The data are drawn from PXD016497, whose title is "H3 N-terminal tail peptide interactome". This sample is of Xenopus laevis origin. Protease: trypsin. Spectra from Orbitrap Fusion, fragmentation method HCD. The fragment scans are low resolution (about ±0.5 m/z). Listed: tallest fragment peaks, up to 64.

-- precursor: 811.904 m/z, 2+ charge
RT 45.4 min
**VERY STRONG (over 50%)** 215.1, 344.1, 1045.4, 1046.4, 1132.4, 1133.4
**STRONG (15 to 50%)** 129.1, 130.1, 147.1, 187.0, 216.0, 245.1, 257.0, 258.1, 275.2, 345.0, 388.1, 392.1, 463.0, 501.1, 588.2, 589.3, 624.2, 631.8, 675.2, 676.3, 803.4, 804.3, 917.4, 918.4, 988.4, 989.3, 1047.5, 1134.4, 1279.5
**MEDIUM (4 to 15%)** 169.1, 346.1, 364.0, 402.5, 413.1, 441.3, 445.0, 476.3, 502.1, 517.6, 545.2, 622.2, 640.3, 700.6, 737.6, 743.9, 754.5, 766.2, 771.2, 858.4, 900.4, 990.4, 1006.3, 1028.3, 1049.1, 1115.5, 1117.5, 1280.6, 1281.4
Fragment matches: {"275.2": "y(2)", "388.1": "y(3)", "501.1": "y(4)", "588.2": "y(5)", "675.2": "y(6)", "803.4": "y(7)", "917.4": "y(8)", "988.4": "y(9)", "1045.4": "y(10)", "1132.4": "y(11)", "1279.5": "y(12)", "640.3": "y(12)++", "215.1": "b(2)", "344.1": "b(3)", "257.0": "y(2)-H2O", "900.4": "y(8)-NH3", "1115.5": "y(11)-NH3", "187.0": "a(2)", "463.0": "a(4)", "502.1": "y(4) isotope", "589.3": "y(5) isotope", "676.3": "y(6) isotope", "918.4": "y(8) isotope", "989.3": "y(9) isotope", "1046.4": "y(10) isotope", "1133.4": "y(11) isotope", "1280.6": "y(12) isotope"}
Top hit: VDEFSGANQSSLIQK
Match confidence: firm
Lower-ranked matches: nothing close
Mods: none; Theoretical neutral mass: 1621.7948 Da; Source protein: MGC80314 protein (XB5909790.S, Q6GQ64); Protein positions: 86-100; Observed mass: 1621.793 Da; Residues whose order the peaks leave open: V1-D2, Q14-K15